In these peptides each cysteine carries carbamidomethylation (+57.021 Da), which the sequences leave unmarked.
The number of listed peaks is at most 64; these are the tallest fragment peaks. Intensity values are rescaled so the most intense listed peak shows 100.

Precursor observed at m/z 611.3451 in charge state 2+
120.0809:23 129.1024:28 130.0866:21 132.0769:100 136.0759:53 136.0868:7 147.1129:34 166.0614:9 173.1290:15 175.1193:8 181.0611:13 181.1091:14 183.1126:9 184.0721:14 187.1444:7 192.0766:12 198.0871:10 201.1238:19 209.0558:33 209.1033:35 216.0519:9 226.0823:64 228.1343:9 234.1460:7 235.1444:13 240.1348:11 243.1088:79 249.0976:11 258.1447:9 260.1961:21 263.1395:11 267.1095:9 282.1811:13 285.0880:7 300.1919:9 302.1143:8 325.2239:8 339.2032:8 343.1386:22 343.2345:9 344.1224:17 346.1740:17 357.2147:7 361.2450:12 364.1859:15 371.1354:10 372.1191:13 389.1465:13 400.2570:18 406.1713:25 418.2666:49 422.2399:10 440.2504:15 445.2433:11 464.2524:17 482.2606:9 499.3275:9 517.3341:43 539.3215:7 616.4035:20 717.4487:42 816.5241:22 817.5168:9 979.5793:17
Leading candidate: NQYVTVVGTIK
ID confidence: 99%
Alternative assignments: none
Formula: C55H92N14O17 | Intensity explained: 58% | Bonds covered: 9 of 10 | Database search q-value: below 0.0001 | From protein: Lipoprotein (PMI1165, B4EVV2) | Observed mass: 1220.676 Da | Order taken from the database: N1-Q2
Interpreted peaks: y1 (147.11); y2 (260.20); y3 (361.25); y4 (418.27); y5 (517.33); y6 (616.40); y7 (717.45); y8 (816.52); y9 (979.58); b2 (243.11); b3 (406.17); y1-H2O (129.10); y1-NH3 (130.09); y3-H2O (343.23); y4-H2O (400.26); y5-H2O (499.33); y6-NH3^2 (300.19); b2-NH3 (226.08); b3-NH3 (389.15); int. VT-CO (173.13); int. VT-H2O (183.11); int. VT (201.12); int. YV-CO (235.14); int. VGT-H2O (240.13); int. VGT (258.14); int. YV (263.14); int. YVT-H2O (346.17); int. TVVG (357.21); int. YVT (364.19); Imm-Y (136.08)

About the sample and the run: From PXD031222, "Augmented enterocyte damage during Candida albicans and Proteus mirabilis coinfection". The study's record names Candida albicans and Proteus mirabilis HI4320. Experimental condition: strain: HI4320; medium: KBM cell culture medium; treatment: none (unconditioned medium); time: 5 h. The sample was digested using trypsin. Instrument = Q Exactive HF.